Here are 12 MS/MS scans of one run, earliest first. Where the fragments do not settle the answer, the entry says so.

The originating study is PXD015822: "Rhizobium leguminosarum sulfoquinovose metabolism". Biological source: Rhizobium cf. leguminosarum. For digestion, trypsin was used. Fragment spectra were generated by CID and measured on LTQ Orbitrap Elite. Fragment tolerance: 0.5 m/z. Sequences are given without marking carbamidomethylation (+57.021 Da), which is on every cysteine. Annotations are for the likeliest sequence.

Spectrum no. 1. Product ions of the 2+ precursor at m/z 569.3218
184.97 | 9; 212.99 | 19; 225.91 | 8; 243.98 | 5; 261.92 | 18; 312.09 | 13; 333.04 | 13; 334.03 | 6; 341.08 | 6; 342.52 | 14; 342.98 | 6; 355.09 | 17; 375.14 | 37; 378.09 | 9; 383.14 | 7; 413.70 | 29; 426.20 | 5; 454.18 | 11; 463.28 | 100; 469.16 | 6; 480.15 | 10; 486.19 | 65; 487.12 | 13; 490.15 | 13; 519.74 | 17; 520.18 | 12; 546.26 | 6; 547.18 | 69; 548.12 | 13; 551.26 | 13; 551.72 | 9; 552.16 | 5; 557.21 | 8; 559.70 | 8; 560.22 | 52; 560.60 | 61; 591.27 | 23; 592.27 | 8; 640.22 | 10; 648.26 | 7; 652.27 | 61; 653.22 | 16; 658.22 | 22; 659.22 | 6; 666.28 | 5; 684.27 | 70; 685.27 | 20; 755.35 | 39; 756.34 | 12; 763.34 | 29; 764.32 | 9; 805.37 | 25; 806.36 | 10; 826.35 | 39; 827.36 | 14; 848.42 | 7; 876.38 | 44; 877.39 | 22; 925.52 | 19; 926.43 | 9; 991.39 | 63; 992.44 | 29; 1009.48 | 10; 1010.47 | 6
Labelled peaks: 375.14 y3 | 490.15 y4 | 547.18 y5 | 684.27 y6 | 342.52 y6^2 | 755.35 y7 | 378.09 y7^2 | 826.35 y8 | 413.70 y8^2 | 925.52 y9 | 463.28 y9^2 | 519.74 y10^2 | 212.99 b2 | 312.09 b3 | 383.14 b4 | 454.18 b5 | 591.27 b6 | 648.26 b7 | 763.34 b8 | 666.28 y6-H2O | 426.20 a5 | 560.60 parent-H2O^2 | 548.12 y5+i | 592.27 b6+i | 685.27 y6+i | 756.34 y7+i | 764.32 b8+i | 827.36 y8+i | 926.43 y9+i
Rank 1: VLVAAHGN[Deamidated]SLR (prob. 99%)
Modified residues: deamidation on N8
Neutral mass: 1136.629 Da

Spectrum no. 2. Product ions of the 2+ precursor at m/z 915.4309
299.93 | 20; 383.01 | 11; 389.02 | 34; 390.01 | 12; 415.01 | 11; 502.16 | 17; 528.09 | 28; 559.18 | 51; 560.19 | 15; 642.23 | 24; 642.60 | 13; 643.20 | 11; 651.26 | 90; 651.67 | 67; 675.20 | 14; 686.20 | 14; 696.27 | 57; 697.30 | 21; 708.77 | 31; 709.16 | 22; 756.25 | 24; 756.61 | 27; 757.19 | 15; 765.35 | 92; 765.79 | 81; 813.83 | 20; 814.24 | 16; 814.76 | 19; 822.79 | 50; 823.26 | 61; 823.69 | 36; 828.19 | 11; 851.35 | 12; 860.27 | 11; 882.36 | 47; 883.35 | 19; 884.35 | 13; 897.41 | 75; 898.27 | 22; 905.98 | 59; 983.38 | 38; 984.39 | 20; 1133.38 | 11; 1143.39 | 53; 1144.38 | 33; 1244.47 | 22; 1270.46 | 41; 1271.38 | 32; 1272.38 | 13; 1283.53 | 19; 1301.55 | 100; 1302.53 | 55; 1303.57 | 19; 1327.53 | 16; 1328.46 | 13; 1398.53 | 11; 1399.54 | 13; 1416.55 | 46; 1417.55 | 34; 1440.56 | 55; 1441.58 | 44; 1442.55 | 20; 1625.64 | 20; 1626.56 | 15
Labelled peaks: 389.02 y4 | 502.16 y5 | 559.18 y6 | 696.27 y7 | 882.36 y9 | 983.38 y10 | 1143.39 y11 | 1244.47 y12 | 1301.55 y13 | 651.26 y13^2 | 1416.55 y14 | 708.77 y14^2 | 765.35 y15^2 | 823.26 y16^2 | 299.93 b3 | 528.09 b5 | 686.20 b7 | 1133.38 b11 | 1270.46 b12 | 1327.53 b13 | 1440.56 b14 | 1625.64 b16 | 1283.53 y13-H2O | 642.23 y13-H2O^2 | 1398.53 y14-H2O | 1399.54 y14-NH3 | 756.25 y15-H2O^2 | 828.19 b8-H2O | 813.83 y16-H2O^2 or b16^2 | 905.98 parent-H2O^2 | 390.01 y4+i | 560.19 y6+i | 697.30 y7+i | 883.35 y9+i | 984.39 y10+i | 1144.38 y11+i | 1271.38 b12+i | 1302.53 y13+i | 1328.46 b13+i | 1417.55 y14+i | 1441.58 b14+i | 1626.56 b16+i
Rank 1: ALDLDGTCTGEHGIGQGK at M+1 (prob. 99%)
Modified residues: only the fixed ones
Neutral mass: 1828.847 Da (M+1 peak)

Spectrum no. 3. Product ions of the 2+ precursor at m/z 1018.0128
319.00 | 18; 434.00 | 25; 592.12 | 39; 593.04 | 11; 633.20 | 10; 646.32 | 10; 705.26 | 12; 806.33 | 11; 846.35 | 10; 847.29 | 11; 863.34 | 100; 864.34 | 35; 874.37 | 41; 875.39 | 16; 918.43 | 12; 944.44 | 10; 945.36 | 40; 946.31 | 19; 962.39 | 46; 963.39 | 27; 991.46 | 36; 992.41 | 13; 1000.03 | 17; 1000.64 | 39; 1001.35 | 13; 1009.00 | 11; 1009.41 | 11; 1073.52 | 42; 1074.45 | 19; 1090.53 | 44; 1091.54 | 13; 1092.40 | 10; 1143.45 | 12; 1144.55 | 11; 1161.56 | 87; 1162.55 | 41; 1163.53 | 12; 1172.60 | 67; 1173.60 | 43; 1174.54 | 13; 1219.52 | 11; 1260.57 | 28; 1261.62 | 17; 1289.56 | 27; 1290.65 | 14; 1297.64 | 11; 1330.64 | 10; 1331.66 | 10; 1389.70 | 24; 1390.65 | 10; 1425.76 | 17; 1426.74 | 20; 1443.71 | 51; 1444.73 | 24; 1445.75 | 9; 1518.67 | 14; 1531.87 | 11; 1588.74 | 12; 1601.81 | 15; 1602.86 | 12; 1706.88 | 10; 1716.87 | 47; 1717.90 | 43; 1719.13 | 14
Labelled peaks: 319.00 y3 | 434.00 y4 | 592.12 y6 | 705.26 y7 | 806.33 y8 | 863.34 y9 | 962.39 y10 | 1090.53 y11 | 1161.56 y12 | 1260.57 y13 | 1389.70 y14 | 1518.67 y15 | 1706.88 y17 | 646.32 b6 | 874.37 b8 | 945.36 b9 | 1073.52 b10 | 1172.60 b11 | 1330.64 b13 | 1443.71 b14 | 1601.81 b16 | 1716.87 b17 | 944.44 y10-H2O | 1588.74 y16-NH3 | 1425.76 b14-H2O | 1426.74 b14-NH3 | 846.35 a8 or y9-NH3 | 1009.00 parent-H2O^2 | 593.04 y6+i | 864.34 y9+i | 875.39 b8+i | 946.31 b9+i | 963.39 y10+i | 1074.45 b10+i | 1091.54 y11+i | 1162.55 y12+i | 1173.60 b11+i | 1261.62 y13+i | 1331.66 b13+i | 1390.65 y14+i | 1444.73 b14+i | 1602.86 b16+i | 1717.90 b17+i
Rank 1: KISTSEEVAQVGTISAN[Deamidated]GDK (prob. 98%)
Modified residues: deamidation on N17
Neutral mass: 2034.011 Da

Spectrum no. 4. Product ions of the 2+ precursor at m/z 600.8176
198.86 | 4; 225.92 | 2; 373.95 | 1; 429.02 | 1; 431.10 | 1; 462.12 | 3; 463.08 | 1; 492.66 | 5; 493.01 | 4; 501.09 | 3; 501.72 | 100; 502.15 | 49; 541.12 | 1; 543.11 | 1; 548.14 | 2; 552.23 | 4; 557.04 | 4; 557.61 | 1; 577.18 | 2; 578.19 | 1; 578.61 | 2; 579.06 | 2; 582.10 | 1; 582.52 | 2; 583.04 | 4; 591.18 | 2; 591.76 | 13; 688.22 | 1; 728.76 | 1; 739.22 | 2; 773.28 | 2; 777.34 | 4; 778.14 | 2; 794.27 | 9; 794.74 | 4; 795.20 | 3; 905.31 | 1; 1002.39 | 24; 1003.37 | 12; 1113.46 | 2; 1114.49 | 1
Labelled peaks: 462.12 y4 | 577.18 y5 | 777.34 y7 | 1002.39 y9 | 501.72 y9^2 | 552.23 y10^2 | 198.86 b2 | 739.22 b7 | 492.66 y9-H2O^2 | 591.76 parent-H2O^2 | 463.08 y4+i | 778.14 y7+i | 1003.37 y9+i
Rank 1: PTPQTVDALMK (prob. 99%)
Modified residues: none
Neutral mass: 1199.621 Da

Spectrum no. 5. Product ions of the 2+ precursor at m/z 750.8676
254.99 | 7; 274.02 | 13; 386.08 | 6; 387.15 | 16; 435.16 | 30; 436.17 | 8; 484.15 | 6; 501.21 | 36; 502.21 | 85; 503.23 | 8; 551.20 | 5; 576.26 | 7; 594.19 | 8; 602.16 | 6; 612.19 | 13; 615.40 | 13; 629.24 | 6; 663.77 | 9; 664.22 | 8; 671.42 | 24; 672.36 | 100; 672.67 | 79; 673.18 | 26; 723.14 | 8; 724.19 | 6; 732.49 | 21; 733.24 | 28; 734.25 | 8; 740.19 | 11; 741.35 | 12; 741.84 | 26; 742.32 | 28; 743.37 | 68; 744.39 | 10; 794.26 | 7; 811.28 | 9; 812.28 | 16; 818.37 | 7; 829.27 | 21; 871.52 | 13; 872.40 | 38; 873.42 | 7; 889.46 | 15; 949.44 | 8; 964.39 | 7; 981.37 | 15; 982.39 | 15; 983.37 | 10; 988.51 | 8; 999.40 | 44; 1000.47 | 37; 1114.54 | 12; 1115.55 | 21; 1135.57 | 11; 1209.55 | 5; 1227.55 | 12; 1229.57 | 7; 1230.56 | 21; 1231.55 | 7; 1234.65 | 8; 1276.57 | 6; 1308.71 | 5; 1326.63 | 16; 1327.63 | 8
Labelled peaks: 274.02 y2 | 387.15 y3 | 502.21 y4 | 615.40 y5 | 672.36 y6 | 743.37 y7 | 872.40 y8 | 1000.47 y9 | 1115.55 y10 | 1230.56 y11 | 672.67 y12^2 | 386.08 b4 | 501.21 b5 | 629.24 b6 | 829.27 b8 | 999.40 b10 | 1114.54 b11 | 1227.55 b12 | 484.15 b5-NH3 | 612.19 b6-NH3 | 740.19 b7-H2O | 811.28 b8-H2O | 812.28 b8-NH3 | 981.37 b10-H2O | 982.39 b10-NH3 | 1209.55 b12-H2O | 1308.71 b13-H2O | 1326.63 b13 or y12-H2O | 741.84 parent-H2O^2 | 503.23 y4+i | 744.39 y7+i | 873.42 y8+i | 983.37 b10-NH3+i | 1231.55 y11+i
Rank 1: GVNDDQEAGIN[Deamidated]IVR (prob. 99%)
Modified residues: deamidation on N11
Neutral mass: 1499.721 Da

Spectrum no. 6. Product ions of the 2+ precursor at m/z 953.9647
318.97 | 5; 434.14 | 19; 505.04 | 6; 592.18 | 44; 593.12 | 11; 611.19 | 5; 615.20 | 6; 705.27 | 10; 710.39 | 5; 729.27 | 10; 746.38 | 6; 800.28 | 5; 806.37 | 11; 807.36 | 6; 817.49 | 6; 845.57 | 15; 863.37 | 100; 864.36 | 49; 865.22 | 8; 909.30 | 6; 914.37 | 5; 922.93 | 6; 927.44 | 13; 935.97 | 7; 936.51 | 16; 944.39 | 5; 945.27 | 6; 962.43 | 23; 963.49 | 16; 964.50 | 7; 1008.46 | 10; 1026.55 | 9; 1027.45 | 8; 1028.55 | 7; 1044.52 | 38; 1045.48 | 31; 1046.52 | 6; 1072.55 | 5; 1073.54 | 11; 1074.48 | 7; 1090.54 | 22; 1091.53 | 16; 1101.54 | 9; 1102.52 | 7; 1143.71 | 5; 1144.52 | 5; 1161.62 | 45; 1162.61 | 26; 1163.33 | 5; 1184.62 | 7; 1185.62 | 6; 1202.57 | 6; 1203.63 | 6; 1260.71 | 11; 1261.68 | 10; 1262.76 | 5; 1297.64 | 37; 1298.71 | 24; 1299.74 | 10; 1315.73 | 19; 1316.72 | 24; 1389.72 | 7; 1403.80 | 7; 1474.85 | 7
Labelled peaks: 434.14 y4 | 592.18 y6 | 705.27 y7 | 806.37 y8 | 863.37 y9 | 962.43 y10 | 1090.54 y11 | 1161.62 y12 | 1260.71 y13 | 1389.72 y14 | 746.38 b7 | 817.49 b8 | 1044.52 b10 | 1101.54 b11 | 1202.57 b12 | 1315.73 b13 | 944.39 y10-H2O | 1072.55 y11-H2O | 927.44 b9-H2O | 1026.55 b10-H2O | 1184.62 b12-H2O | 1297.64 b13-H2O | 1073.54 y11-NH3 or a11 | 593.12 y6+i | 807.36 y8+i | 864.36 y9+i | 963.49 y10+i | 1045.48 b10+i | 1091.53 y11+i | 1102.52 b11+i | 1162.61 y12+i | 1261.68 y13+i | 1298.71 b13-H2O+i
Rank 1: ISTSEEVAQVGTISAN[Deamidated]GDK (prob. 95%)
Modified residues: deamidation on N16
Neutral mass: 1905.915 Da

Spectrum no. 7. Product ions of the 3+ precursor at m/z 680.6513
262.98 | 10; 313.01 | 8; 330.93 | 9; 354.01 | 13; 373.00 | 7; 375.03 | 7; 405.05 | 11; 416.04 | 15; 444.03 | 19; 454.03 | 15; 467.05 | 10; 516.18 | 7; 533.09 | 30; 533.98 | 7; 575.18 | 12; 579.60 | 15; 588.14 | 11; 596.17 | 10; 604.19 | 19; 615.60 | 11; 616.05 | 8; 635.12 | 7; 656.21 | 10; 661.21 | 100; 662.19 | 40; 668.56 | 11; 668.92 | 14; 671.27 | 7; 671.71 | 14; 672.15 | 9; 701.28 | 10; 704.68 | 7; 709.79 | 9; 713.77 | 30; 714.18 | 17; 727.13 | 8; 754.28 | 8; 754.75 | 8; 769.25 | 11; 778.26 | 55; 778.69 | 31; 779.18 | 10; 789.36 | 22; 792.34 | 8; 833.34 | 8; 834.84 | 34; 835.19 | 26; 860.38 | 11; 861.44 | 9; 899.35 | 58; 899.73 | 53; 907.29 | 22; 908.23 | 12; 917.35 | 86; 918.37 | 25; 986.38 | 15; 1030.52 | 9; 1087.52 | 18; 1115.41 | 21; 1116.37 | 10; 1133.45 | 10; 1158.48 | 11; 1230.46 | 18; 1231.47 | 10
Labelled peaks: 405.05 y3 | 533.09 y4 | 604.19 y5 | 661.21 y6 | 792.34 y7 | 907.29 y8 | 454.03 y8^2 | 656.21 y11^2 | 713.77 y12^2 | 778.26 y13^2 | 834.84 y14^2 | 899.35 y15^2 | 1133.45 b9 | 754.28 b13^2 | 516.18 y4-NH3 | 704.68 y12-H2O^2 | 354.01 b3-H2O | 467.05 b4-H2O | 596.17 b5-H2O | 986.38 b8-H2O | 1115.41 b9-H2O | 1230.46 b10-H2O | 709.79 b12-H2O^2 | 701.28 a6 | 533.98 y4+i | 662.19 y6+i | 908.23 y8+i | 1116.37 b9-H2O+i | 1231.47 b10-H2O+i
Rank 1: EIELEDKFEN[Deamidated]MGAQMVR (prob. 98%)
Modified residues: deamidation on N10
Neutral mass: 2038.932 Da

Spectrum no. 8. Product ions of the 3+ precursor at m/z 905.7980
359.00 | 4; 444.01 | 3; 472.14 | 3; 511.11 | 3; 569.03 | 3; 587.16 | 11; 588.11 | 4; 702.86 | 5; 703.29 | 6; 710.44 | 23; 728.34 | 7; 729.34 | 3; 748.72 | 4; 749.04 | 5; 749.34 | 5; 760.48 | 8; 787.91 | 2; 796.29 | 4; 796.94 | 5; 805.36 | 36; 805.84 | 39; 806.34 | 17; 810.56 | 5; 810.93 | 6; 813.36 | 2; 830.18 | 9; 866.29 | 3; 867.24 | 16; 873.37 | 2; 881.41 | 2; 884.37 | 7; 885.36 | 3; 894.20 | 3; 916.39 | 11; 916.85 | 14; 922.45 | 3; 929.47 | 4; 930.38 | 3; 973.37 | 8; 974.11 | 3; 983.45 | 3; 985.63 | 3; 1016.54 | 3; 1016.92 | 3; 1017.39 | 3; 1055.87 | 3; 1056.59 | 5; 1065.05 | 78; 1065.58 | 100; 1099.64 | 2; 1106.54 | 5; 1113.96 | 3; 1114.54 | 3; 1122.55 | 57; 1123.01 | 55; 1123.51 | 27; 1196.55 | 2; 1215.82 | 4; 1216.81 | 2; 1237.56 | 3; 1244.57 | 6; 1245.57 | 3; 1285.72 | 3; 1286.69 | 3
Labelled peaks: 728.34 y8 | 922.45 y10 | 1106.54 y12 | 702.86 y16^2 | 760.48 y17^2 | 867.24 y19^2 | 916.39 y20^2 | 1016.54 y22^2 | 1065.05 y23^2 | 1122.55 y24^2 | 1215.82 y25^2 | 830.18 y26^3 | 472.14 b4 | 587.16 b5 | 884.37 b8 | 983.45 b9 | 1196.55 b11 | 805.84 b16^2 | 1099.64 b22^2 | 710.44 y23^3 or y8-H2O | 588.11 b5+i | 729.34 y8+i | 885.36 b8+i
Rank 1: DLGWDPSIVNVN[Deamidated]GGAIAIGHPIGASGAR (prob. 90%)
Modified residues: deamidation on N12
Neutral mass: 2714.372 Da

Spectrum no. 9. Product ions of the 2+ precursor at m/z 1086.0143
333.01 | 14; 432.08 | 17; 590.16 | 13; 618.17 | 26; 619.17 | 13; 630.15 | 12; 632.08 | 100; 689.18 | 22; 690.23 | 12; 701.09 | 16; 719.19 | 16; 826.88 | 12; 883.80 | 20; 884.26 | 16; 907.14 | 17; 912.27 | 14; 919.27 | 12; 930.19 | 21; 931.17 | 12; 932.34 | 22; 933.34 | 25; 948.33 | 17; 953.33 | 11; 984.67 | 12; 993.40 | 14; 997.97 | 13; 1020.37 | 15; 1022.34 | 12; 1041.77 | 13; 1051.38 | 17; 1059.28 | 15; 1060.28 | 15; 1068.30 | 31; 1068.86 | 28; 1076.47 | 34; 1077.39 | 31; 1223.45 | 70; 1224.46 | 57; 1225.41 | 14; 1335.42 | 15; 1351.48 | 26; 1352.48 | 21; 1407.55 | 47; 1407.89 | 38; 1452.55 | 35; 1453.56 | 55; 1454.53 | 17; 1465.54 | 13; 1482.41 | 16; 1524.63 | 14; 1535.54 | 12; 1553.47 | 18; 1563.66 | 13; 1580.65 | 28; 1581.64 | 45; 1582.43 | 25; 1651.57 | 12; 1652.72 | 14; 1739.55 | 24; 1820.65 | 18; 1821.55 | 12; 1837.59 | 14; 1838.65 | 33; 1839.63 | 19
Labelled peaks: 333.01 y3 | 432.08 y4 | 618.17 y5 | 689.18 y6 | 932.34 y8 | 1076.47 y10 | 1223.45 y11 | 1352.48 y12 | 1453.56 y13 | 1524.63 y14 | 1581.64 y15 | 1652.72 y16 | 826.88 y16^2 | 883.80 y17^2 | 1837.59 y18 | 919.27 y18^2 | 590.16 b6 | 948.33 b10 | 1482.41 b15 | 1553.47 b16 | 1739.55 b17 | 1838.65 b18 | 1563.66 y15-H2O | 630.15 b7-NH3 | 701.09 b8-NH3 | 930.19 b10-H2O | 1465.54 b15-NH3 | 1535.54 b16-H2O | 1820.65 b18-H2O | 690.23 y6+i | 931.17 b10-H2O+i | 1224.46 y11+i | 1454.53 y13+i | 1821.55 b18-H2O+i | 1839.63 b18+i
Rank 1: ADFANAGATQ[Deamidated]FGSGWAWVSVK (prob. 65%); something unlisted (prob. 35%)
Neutral mass: 2170.014 Da

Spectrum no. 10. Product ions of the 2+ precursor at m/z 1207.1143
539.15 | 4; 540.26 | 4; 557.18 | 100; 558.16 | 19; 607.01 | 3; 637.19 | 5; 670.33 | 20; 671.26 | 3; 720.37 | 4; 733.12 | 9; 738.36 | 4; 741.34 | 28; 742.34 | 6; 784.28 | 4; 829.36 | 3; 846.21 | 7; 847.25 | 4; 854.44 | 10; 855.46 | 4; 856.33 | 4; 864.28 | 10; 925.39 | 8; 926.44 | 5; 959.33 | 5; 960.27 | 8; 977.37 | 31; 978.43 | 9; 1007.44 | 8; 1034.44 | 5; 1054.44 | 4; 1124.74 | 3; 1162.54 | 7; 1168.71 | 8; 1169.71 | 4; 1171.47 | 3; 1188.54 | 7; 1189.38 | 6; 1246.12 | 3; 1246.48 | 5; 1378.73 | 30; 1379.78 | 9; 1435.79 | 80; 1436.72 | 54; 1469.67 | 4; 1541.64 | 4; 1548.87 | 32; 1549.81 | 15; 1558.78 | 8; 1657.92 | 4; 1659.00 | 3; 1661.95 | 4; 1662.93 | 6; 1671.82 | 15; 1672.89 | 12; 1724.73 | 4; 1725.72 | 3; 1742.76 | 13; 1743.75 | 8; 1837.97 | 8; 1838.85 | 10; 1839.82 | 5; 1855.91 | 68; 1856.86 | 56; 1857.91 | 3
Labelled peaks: 557.18 y5 | 670.33 y6 | 741.34 y7 | 854.44 y8 | 925.39 y9 | 1054.44 y10 | 1168.71 y11 | 1378.73 y13 | 1435.79 y14 | 1548.87 y15 | 1661.95 y16 | 864.28 b7 | 977.37 b8 | 1034.44 b9 | 1558.78 b14 | 1671.82 b15 | 1742.76 b16 | 1855.91 b17 | 539.15 y5-H2O | 733.12 b6-H2O | 846.21 b7-H2O | 959.33 b8-H2O | 960.27 b8-NH3 | 1469.67 b13-H2O | 1541.64 b14-NH3 | 1724.73 b16-H2O | 1837.97 b17-H2O | 1838.85 b17-NH3 | 558.16 y5+i | 671.26 y6+i | 742.34 y7+i | 855.46 y8+i | 926.44 y9+i | 978.43 b8+i | 1169.71 y11+i | 1379.78 y13+i | 1436.72 y14+i | 1549.81 y15+i | 1672.89 b15+i | 1743.75 b16+i | 1839.82 b17-NH3+i | 1856.86 b17+i
Rank 1: EQFGCEIIGPINEAIAIPGLDR at M+1 (prob. 99%)
Modified residues: only the fixed ones
Neutral mass: 2412.214 Da (M+1 peak)

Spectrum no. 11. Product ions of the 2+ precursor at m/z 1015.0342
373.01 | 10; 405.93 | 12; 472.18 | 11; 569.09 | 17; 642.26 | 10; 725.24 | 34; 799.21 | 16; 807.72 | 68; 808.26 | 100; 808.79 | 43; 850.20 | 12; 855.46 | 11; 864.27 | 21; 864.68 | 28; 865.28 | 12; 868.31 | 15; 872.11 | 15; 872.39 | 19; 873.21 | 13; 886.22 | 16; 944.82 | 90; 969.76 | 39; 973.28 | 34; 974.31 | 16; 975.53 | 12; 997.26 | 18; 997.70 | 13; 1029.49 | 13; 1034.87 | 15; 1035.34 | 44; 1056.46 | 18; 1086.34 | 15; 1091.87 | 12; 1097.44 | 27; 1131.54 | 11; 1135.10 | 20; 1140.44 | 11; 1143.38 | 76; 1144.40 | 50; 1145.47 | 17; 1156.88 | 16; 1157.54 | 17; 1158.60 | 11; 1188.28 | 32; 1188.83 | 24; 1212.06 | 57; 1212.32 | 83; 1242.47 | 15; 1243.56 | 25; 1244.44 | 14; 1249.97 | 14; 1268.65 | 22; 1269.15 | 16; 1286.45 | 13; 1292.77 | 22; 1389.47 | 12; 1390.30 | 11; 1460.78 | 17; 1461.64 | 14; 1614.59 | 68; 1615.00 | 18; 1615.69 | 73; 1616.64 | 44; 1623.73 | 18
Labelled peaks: 405.93 y4 | 569.09 y5 | 725.24 y7 | 872.39 y8 | 973.28 y9 | 1086.34 y10 | 1143.38 y11 | 1242.47 y12 | 1389.47 y13 | 1614.59 y15 | 808.26 y15^2 | 864.27 y16^2 | 886.22 b8 | 1056.46 b10 | 1157.54 b11 | 1460.78 b14 | 1623.73 b15 | 868.31 b8-H2O | 1140.44 b11-NH3 | 873.21 y8+i | 974.31 y9+i | 1144.40 y11+i | 1158.60 b11+i | 1390.30 y13+i | 1461.64 b14+i
Rank 1: STILPQFVGLTFGVYN[Deamidated]GSK (prob. 95%)
Modified residues: deamidation on N16
Neutral mass: 2028.054 Da

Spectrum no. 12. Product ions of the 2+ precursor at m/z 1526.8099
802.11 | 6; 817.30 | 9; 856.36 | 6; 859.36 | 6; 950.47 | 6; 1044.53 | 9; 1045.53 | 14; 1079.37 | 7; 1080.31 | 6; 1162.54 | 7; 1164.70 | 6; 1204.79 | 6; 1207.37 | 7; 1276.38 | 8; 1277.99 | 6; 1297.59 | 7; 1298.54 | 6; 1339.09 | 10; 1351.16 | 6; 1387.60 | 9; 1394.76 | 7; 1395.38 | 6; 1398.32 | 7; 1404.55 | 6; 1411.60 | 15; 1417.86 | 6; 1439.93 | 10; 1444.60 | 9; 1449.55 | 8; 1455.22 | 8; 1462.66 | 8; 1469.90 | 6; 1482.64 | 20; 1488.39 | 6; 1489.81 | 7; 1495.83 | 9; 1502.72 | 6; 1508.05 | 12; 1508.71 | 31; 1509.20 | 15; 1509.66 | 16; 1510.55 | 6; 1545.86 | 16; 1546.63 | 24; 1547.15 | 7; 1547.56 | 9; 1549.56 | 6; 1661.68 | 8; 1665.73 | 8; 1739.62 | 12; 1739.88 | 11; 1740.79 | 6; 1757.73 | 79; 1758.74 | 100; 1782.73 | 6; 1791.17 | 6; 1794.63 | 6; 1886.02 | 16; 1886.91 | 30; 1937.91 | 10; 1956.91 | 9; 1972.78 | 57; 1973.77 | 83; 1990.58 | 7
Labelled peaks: 817.30 y7 | 1387.60 y12 | 1444.60 y13 | 1545.86 y14 | 1757.73 y16 | 1886.02 y17 | 1972.78 y18 | 1277.99 y23^2 | 1665.73 b16 | 1794.63 b17 | 1739.62 y16-H2O | 950.47 b9-NH3 | 1489.81 b14-H2O | 1758.74 y16+i | 1973.77 y18+i
Rank 1: LGVDLENLLISQPDTGEQALEITDTLVR (prob. 45%); LGVDLQN[Deamidated]LLISQPDTGEQALEITDTLVR (prob. 25%); LGVDLQNLLISQPDTGEQALEITDTLVR at M+1 (prob. 5%); something unlisted (prob. 25%)
Neutral mass: 3051.605 Da